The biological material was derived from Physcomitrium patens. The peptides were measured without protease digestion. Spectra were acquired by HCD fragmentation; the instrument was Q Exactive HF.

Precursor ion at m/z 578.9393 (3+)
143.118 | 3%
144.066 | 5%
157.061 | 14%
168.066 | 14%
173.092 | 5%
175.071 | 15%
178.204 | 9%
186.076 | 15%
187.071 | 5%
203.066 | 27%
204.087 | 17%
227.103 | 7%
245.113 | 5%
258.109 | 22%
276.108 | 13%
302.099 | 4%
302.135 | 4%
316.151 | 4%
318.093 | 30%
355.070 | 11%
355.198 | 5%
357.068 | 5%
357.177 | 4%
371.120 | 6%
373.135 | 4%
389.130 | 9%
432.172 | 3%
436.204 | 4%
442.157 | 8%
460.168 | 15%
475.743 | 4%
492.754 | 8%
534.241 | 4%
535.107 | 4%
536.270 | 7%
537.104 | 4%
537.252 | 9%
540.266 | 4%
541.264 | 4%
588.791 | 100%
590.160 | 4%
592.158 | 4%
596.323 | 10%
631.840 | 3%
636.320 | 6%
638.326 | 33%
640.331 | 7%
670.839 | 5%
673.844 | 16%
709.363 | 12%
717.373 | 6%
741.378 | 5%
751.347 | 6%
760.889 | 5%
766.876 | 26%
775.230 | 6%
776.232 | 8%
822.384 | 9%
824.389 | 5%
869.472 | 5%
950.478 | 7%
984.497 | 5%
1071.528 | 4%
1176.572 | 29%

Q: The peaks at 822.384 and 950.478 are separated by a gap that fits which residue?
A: The separation is 128.094, consistent with lysine (K) at residue mass 128.095.

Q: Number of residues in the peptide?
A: 17 residues in total.

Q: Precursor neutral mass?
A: A neutral mass of 1733.796 Da follows from (m/z − 1.00728) × 3.

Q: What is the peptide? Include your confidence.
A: SDDAAVPEKADVTKDSS (prob. 0.99)

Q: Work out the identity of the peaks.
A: a(2) (175.071) | internal DA (187.071) | b(2) (203.066) | internal PE (227.103) | internal DAA (258.109) | internal DDA (302.099) | internal DVT (316.151) | b(3) (318.093) | internal PEK (355.198) | internal DAAV (357.177) | b(4)-H2O (371.120) | internal DDAA (373.135) | b(4) (389.130) | a(5) (432.172) | y(4) (436.204) | b(5)-H2O (442.157) | b(5) (460.168) | y(9)++ (475.743) | y(5) (537.252) | y(10)++ (540.266) | internal PEKAD (541.264) | y(11)++ (588.791) | y(6) (636.320) | y(12)++ (638.326) | internal PEKADV (640.331) | y(13)++ (673.844) | y(14)++ (709.363) | y(7) (751.347) | y(15)++ (766.876) | y(8) (822.384) | y(16)++ (824.389) | y(9) (950.478) | y(11) (1176.572)